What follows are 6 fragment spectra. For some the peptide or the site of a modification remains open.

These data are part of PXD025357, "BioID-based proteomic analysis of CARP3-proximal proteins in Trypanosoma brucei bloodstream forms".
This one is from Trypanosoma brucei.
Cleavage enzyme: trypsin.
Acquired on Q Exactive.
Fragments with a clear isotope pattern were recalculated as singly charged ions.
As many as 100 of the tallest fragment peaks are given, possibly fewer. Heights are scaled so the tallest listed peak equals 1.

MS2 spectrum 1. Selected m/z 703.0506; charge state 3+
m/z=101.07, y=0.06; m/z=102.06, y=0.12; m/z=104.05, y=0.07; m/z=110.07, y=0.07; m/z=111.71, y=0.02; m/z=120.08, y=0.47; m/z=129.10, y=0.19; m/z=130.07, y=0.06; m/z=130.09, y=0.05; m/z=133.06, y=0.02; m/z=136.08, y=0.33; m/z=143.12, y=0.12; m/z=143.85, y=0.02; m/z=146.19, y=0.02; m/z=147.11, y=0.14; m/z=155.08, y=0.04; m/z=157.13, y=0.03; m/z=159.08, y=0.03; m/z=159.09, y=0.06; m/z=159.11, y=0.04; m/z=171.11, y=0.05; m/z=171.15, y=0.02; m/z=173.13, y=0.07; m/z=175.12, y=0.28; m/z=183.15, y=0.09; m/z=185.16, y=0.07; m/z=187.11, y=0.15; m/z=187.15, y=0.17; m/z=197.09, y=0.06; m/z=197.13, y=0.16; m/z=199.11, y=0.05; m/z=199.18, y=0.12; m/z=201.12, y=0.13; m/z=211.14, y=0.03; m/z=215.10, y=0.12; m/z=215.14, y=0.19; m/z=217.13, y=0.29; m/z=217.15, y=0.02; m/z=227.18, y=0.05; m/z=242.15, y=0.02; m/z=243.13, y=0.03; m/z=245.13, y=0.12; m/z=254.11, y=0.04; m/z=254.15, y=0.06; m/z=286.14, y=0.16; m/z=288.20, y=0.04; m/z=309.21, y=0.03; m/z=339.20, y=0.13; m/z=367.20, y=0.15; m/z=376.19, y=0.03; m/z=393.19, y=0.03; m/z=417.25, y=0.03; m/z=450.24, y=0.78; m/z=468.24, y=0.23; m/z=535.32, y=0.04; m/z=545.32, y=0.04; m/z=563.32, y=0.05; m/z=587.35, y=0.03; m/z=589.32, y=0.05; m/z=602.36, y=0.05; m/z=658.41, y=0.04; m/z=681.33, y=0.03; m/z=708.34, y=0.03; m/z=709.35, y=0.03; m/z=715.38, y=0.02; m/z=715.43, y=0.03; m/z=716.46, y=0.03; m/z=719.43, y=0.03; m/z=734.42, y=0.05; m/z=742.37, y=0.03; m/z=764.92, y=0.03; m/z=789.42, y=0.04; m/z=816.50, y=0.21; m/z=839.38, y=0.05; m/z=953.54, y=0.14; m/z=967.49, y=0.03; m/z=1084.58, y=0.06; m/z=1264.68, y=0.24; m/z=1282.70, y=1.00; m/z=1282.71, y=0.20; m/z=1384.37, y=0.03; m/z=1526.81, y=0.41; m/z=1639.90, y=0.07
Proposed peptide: VN(-nh3)GLTLPFPTMHTILLSNR (confidence 0.70)
Observed mass: 2106.130 Da
Marked peaks:
  104.05 immonium M
  110.07 immonium H
  120.08 immonium F
  143.12 internal GL-CO
  171.11 internal GL
  173.13 internal LS-CO
  175.12 y_1
  183.15 internal LP-CO
  187.15 internal LT-CO
  197.09 b_2
  197.13 internal LT-H2O
  199.11 internal PT
  199.18 internal IL-CO
  201.12 internal LS
  211.14 internal LP
  215.14 internal LT
  217.13 internal PF-CO
  227.18 internal IL
  245.13 internal PF
  254.11 b_3
  339.20 a_4
  367.20 b_4
  376.19 y_3
  450.24 b_5-H2O
  468.24 b_5
  563.32 b_6-H2O
  602.36 y_5
  715.38 y_12²⁺
  816.50 y_7
  953.54 y_8
  1264.68 y_11-H2O
  1282.70 y_11
  1526.81 y_13
  1639.90 y_14

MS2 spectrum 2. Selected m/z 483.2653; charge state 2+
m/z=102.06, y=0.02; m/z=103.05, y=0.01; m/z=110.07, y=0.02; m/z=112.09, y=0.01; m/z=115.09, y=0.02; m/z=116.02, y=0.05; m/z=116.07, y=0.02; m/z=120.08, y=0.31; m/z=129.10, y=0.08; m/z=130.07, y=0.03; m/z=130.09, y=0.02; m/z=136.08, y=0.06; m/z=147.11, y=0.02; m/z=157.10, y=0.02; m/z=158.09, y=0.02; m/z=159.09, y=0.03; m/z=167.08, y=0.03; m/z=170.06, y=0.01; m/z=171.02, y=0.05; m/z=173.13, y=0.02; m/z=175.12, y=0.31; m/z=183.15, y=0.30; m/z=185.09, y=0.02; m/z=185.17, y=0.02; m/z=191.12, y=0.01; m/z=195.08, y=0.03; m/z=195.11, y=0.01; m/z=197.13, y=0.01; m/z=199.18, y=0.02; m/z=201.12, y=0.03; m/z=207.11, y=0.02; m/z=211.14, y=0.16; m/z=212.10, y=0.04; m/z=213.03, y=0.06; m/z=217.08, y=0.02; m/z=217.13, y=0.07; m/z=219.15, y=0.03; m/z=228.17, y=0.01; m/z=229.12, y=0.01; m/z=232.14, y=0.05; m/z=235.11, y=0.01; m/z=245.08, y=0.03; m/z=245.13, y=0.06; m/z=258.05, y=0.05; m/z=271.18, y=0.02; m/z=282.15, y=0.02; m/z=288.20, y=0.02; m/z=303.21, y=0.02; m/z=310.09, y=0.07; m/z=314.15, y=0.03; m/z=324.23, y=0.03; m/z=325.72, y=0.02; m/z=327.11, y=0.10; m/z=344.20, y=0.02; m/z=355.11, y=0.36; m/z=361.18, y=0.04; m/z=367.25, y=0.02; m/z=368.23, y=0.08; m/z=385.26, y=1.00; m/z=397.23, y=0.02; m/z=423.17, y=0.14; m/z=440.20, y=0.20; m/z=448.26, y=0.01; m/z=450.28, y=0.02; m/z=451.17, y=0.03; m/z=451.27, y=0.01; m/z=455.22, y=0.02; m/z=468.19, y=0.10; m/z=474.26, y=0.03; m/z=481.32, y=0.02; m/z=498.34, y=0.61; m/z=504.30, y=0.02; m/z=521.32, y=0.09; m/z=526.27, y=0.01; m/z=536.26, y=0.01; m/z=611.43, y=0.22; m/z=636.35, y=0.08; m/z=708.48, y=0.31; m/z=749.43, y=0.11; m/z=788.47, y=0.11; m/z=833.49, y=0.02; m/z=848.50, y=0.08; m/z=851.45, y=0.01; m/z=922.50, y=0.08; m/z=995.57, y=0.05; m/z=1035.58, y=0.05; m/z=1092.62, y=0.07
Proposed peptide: C(cam)N(-nh3)PIIPLR (confidence 0.90)
Chemical formula: C43H72N12O11S
Mass error: -0.4 ppm
Share of listed intensity explained: 63%
Bond coverage: 6 of 7
Observed mass: 964.516 Da
Order not fixed by the main ion series: C1-N2
Marked peaks:
  112.09 immonium R-NH3
  158.09 y_1-NH3
  167.08 internal N(-nh3)P-CO
  175.12 y_1
  183.15 internal PI-CO
  195.08 internal N(-nh3)P
  211.14 internal PI
  258.05 b_2
  271.18 y_2-NH3
  288.20 y_2
  324.23 internal PII
  327.11 a_3
  355.11 b_3
  367.25 y_3-H2O
  368.23 y_3-NH3
  385.26 y_3
  440.20 a_4
  451.17 b_4-NH3
  468.19 b_4
  474.26 prec-H2O²⁺
  481.32 y_4-NH3
  498.34 y_4
  611.43 y_5
  708.48 y_6
  788.47 y_7-NH3

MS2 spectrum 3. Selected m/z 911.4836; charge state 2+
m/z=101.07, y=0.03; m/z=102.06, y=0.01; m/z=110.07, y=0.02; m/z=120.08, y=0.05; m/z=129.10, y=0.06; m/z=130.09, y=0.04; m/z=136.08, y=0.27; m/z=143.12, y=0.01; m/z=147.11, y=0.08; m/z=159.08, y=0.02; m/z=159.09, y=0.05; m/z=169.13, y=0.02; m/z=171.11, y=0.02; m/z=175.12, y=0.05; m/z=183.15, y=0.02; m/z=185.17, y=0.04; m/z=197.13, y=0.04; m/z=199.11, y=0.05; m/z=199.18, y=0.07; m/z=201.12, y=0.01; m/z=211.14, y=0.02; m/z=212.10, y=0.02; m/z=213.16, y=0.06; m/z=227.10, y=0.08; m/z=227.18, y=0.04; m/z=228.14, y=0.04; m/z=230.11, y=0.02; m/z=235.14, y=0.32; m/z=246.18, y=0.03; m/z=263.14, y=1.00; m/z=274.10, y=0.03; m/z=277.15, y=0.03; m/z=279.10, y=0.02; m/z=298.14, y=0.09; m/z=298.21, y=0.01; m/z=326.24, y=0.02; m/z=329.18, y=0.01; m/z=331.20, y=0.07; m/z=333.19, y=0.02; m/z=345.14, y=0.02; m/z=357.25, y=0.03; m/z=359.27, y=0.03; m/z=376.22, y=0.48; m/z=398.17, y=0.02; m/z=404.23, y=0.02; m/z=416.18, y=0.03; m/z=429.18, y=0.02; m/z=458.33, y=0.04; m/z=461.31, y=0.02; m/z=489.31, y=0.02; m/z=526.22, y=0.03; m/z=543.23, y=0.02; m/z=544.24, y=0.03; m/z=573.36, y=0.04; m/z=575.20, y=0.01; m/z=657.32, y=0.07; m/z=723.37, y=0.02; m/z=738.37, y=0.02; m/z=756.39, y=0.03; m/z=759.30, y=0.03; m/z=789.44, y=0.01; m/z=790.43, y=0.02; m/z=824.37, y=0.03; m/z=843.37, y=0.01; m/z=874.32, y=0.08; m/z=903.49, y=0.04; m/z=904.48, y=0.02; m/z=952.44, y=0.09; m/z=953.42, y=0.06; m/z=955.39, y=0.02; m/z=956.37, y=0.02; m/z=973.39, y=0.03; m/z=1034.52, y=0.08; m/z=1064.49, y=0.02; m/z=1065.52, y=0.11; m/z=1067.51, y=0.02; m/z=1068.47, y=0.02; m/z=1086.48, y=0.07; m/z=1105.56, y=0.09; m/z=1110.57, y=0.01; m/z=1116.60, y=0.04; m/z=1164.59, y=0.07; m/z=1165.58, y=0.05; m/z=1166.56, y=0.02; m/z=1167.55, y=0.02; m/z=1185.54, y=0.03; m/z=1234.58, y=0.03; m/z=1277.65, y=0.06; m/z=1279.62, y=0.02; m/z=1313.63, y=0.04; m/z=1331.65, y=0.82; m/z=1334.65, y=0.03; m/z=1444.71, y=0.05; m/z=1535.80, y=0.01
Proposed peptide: YVILPEAMNTDDVLVK picked at isotope +2 (confidence 0.99)
Chemical formula: C82H134N18O26S
Share of listed intensity explained: 67%
Bond coverage: 12 of 15
Protein: Small nuclear ribonucleoprotein SmD1 (Tb07.13M20.190, D6XKM9)
Observed mass: 1820.953 Da (M+2 peak)
Order not fixed by the main ion series: Y1-V2, P5-E6, T10-D11
Marked peaks:
  102.06 immonium E
  129.10 y_1-H2O
  130.09 y_1-NH3
  136.08 immonium Y
  147.11 y_1
  183.15 internal LP-CO
  185.17 internal VI-CO
  199.11 internal PE-CO
  199.18 internal IL-CO
  211.14 internal LP
  213.16 internal VI
  227.10 internal PE
  227.18 internal IL
  235.14 a_2
  246.18 y_2
  263.14 b_2
  298.14 internal PEA
  326.24 internal VIL
  359.27 y_3
  376.22 b_3
  429.18 internal PEAM
  458.33 y_4
  461.31 a_4
  489.31 b_4
  543.23 internal PEAMN
  573.36 y_5
  657.32 y_12-H2O²⁺
  789.44 y_7
  903.49 y_8
  1034.52 y_9
  1105.56 y_10
  1331.65 y_12

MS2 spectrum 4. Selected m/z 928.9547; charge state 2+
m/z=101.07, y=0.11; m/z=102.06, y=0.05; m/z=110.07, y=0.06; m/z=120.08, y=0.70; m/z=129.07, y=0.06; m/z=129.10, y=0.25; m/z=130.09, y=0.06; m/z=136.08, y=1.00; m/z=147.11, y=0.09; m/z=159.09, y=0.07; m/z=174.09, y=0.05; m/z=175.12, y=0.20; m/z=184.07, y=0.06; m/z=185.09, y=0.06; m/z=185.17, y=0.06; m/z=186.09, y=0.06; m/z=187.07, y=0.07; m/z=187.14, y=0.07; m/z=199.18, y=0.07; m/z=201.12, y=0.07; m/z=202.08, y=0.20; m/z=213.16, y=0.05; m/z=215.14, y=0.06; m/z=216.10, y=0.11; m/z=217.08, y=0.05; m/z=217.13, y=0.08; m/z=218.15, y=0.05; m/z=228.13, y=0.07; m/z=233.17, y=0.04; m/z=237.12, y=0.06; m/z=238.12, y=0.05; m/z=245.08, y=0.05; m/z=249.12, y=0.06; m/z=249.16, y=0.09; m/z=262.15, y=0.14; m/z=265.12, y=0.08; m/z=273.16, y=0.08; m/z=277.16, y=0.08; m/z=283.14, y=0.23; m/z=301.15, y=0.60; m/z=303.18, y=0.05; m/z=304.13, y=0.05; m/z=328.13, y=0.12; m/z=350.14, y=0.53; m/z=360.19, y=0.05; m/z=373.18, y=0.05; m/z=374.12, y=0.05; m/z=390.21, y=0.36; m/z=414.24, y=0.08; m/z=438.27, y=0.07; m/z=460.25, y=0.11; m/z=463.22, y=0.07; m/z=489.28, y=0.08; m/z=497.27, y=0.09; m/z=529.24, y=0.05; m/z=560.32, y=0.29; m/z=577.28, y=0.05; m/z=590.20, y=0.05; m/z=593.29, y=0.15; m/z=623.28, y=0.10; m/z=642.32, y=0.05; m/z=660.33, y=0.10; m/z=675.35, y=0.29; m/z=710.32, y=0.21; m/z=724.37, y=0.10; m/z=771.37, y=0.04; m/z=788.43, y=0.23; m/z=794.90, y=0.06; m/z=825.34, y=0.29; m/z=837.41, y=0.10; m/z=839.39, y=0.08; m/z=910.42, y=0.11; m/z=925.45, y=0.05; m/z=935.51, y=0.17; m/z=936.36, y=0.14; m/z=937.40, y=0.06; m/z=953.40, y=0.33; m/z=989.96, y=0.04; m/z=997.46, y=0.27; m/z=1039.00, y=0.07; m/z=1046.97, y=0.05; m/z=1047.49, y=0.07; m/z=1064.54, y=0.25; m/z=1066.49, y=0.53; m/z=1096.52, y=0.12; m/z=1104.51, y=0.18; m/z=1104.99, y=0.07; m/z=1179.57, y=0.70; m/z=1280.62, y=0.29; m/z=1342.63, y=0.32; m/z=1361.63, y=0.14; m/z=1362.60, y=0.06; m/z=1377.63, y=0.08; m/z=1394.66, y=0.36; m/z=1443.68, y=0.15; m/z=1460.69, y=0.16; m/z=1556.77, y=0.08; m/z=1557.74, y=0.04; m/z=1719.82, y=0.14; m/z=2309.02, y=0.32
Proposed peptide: NSVLTYLLQDSM(diox)GGQAK (confidence 0.90)
Chemical formula: C78H129N21O29S
Mass error: -2.0 ppm
Share of listed intensity explained: 40%
Bond coverage: 13 of 16
Protein: Kinesin-like protein (Tb10.61.1750, Q388B7)
Observed mass: 1855.895 Da
Order not fixed by the main ion series: N1-S2, G13-Q15
Marked peaks:
  101.07 immonium Q
  129.10 y_1-H2O
  130.09 y_1-NH3
  136.08 immonium Y
  147.11 y_1
  174.09 a_2
  184.07 b_2-H2O
  201.12 y_2-NH3
  202.08 b_2
  218.15 y_2
  273.16 a_3
  283.14 b_3-H2O
  301.15 b_3
  414.24 b_4
  460.25 y_5
  497.27 b_5-H2O
  623.28 y_6
  660.33 b_6-H2O
  710.32 y_7
  825.34 y_8
  953.40 y_9
  1066.49 y_10
  1179.57 y_11
  1342.63 y_12
  1443.68 y_13
  1556.77 y_14

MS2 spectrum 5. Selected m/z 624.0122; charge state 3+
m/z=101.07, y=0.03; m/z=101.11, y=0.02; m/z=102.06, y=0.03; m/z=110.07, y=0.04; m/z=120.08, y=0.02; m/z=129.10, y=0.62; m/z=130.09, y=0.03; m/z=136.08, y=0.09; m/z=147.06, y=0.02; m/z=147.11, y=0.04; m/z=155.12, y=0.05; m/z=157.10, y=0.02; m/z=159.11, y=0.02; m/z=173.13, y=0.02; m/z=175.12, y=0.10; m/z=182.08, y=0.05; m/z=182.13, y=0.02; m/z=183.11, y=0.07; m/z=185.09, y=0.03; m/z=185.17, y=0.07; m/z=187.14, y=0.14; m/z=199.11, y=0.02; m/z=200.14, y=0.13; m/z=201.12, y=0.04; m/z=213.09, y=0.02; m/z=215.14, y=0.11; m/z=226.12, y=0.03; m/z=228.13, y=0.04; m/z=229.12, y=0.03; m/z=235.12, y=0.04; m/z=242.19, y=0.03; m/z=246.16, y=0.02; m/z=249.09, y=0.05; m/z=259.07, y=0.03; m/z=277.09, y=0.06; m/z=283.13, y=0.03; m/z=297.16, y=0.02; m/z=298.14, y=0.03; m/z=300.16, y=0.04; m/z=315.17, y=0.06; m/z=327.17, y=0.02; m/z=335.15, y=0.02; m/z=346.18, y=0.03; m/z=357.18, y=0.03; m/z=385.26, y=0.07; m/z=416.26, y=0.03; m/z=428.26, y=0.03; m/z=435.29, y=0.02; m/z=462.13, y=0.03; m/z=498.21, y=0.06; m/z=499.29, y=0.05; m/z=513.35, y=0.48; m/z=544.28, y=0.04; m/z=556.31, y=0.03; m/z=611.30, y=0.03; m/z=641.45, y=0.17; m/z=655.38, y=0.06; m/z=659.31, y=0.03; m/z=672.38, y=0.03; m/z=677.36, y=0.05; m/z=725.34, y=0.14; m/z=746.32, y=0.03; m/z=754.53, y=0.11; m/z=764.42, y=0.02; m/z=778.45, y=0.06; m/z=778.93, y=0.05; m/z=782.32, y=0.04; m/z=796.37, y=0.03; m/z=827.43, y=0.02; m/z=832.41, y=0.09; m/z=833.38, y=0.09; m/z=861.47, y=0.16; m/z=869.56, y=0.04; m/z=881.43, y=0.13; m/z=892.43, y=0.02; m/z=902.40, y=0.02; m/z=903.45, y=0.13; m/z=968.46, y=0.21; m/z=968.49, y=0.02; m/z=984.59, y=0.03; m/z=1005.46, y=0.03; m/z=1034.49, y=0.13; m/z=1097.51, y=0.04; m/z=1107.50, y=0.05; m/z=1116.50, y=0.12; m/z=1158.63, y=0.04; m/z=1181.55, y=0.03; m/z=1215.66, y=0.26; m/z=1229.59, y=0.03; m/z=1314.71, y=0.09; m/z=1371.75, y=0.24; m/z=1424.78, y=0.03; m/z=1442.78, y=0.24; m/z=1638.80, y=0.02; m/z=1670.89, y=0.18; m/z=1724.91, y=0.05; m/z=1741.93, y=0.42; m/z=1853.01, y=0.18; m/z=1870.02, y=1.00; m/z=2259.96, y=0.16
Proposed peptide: KADLAGVGC(pam)DDIKPLRK (confidence 0.90)
Chemical formula: C80H140N24O25S
Mass error: +0.3 ppm
Share of listed intensity explained: 57%
Bond coverage: 14 of 16
Protein: Uncharacterized protein (Tb03.48K5.60, Q582S6)
Observed mass: 1869.015 Da
Order not fixed by the main ion series: P14-R16
Marked peaks:
  101.11 a_1
  129.10 y_1-H2O
  130.09 y_1-NH3
  147.11 y_1
  182.13 b_2-H2O
  183.11 b_2-NH3
  200.14 b_2
  228.13 internal AGV
  297.16 b_3-H2O
  298.14 b_3-NH3
  300.16 internal ADL
  315.17 b_3
  357.18 internal DLAG
  435.29 y_7²⁺
  462.13 internal GC(pam)DD
  499.29 b_5
  513.35 y_4
  556.31 b_6
  641.45 y_5
  655.38 b_7
  754.53 y_6
  827.43 y_15-NH3²⁺
  869.56 y_7
  984.59 y_8
  1116.50 b_11
  1158.63 y_9
  1215.66 y_10
  1229.59 b_12
  1371.75 y_12
  1424.78 y_13-H2O
  1442.78 y_13
  1670.89 y_15
  1724.91 y_16-NH3
  1741.93 y_16
  1870.02 prec

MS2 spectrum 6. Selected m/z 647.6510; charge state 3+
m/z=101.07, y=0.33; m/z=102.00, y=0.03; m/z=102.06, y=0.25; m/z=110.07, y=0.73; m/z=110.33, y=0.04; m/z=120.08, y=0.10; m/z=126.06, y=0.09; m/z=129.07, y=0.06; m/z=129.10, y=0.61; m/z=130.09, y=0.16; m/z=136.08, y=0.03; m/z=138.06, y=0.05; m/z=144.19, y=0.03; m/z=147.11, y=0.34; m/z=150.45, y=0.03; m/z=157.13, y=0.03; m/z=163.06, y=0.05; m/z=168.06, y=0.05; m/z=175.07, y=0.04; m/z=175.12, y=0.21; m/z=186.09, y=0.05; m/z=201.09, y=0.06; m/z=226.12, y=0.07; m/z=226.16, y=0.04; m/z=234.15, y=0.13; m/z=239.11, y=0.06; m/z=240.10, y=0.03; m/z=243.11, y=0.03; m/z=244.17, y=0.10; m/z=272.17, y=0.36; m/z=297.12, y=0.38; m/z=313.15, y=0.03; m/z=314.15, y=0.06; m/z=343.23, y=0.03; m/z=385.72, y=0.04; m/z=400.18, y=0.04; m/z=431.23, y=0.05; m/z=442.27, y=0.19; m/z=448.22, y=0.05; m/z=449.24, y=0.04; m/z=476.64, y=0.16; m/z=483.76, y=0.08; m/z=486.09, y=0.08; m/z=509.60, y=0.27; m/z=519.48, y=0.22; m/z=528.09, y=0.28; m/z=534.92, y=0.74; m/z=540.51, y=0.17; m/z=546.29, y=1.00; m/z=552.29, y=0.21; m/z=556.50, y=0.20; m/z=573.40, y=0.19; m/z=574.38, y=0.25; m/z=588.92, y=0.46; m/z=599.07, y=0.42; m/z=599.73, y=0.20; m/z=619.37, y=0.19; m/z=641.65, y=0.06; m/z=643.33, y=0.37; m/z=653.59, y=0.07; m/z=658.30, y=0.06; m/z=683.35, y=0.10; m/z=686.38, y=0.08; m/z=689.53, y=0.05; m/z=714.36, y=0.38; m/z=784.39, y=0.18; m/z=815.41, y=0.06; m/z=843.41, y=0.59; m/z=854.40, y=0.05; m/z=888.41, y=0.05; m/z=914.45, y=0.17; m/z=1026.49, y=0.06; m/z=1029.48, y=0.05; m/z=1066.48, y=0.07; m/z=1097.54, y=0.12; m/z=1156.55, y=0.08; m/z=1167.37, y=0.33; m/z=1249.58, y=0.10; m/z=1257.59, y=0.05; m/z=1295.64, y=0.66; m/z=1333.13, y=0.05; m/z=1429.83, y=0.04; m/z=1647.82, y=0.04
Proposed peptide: RWTAAGAEANQTHPSGASK picked at isotope +1 (confidence 0.99)
Chemical formula: C81H126N28O28
Share of listed intensity explained: 43%
Bond coverage: 10 of 18
Protein: PDZ domain-containing protein (TB927.1.4280, Q4GYF0)
Observed mass: 1939.931 Da (M+1 peak)
Order not fixed by the main ion series: R1-G6, N10-Q11, S15-A17
Marked peaks:
  101.07 immonium Q
  102.06 immonium E
  110.07 immonium H
  129.10 y_1-H2O
  130.09 y_1-NH3
  147.11 y_1
  234.15 y_2
  313.15 internal PSGA
  400.18 internal PSGAS
  431.23 y_5-H2O
  448.22 y_9-NH3²⁺
  449.24 y_5
  546.29 y_6
  641.65 prec-NH3³⁺
  643.33 b_6
  683.35 y_7
  686.38 a_7
  714.36 b_7
  784.39 y_8
  815.41 a_8
  843.41 b_8
  888.41 b_18-H2O²⁺
  914.45 b_9
  1026.49 y_10
  1097.54 y_11
  1156.55 b_11
  1257.59 b_12